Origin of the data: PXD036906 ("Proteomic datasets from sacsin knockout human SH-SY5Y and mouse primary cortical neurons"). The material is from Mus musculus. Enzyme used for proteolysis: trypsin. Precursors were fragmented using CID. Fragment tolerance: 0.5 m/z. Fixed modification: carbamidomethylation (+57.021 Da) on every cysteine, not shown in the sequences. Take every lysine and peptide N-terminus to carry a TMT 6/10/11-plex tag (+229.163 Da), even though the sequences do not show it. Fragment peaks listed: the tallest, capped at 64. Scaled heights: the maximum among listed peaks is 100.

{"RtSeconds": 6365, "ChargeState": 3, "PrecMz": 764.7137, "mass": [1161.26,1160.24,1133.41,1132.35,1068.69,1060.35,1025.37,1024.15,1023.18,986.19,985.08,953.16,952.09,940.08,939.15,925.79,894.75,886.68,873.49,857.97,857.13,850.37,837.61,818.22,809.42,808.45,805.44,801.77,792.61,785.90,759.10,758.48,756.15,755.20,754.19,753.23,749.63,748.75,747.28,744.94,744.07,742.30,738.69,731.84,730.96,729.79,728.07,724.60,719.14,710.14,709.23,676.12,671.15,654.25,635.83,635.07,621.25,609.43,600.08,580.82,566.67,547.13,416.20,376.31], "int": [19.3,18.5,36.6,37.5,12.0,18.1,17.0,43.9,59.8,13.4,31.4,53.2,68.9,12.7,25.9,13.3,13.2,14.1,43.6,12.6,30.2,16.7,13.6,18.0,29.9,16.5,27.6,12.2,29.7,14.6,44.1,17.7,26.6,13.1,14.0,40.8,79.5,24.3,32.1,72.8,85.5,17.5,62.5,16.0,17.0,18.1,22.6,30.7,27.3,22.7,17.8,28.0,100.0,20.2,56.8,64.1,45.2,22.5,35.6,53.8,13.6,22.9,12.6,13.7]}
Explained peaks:
m/z 547.13: y4
m/z 676.12: y5 +E
m/z 952.09: y7 +FE
m/z 1023.18: y8 +A
m/z 1160.24: y9 +H
m/z 580.82: y9++
m/z 654.25: y10++ +F
m/z 600.08: b3 +QLE
m/z 728.07: b4 +Q
m/z 857.13: b5 +E
m/z 1132.35: b7 +QF
m/z 635.07: b8++ +H
m/z 671.15: b9++ +A
m/z 744.07: b10++ +F
m/z 873.49: b12++ +EE
m/z 939.15: b13++ +M
m/z 709.23: y11-H2O++
m/z 710.14: b4-H2O
m/z 758.48: parent-H2O+++
m/z 857.97: b5 13C
m/z 953.16: y7 13C
m/z 1024.15: y8 13C
Candidate: QLEQEQFHAFEEMIQR
Confidence: 0.99
Also possible: none close
Mods: only the fixed ones
Share of listed intensity explained: 45%
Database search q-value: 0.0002
From protein: STAM-binding protein (Stambp, Q9CQ26)
Observed mass: 2291.119 Da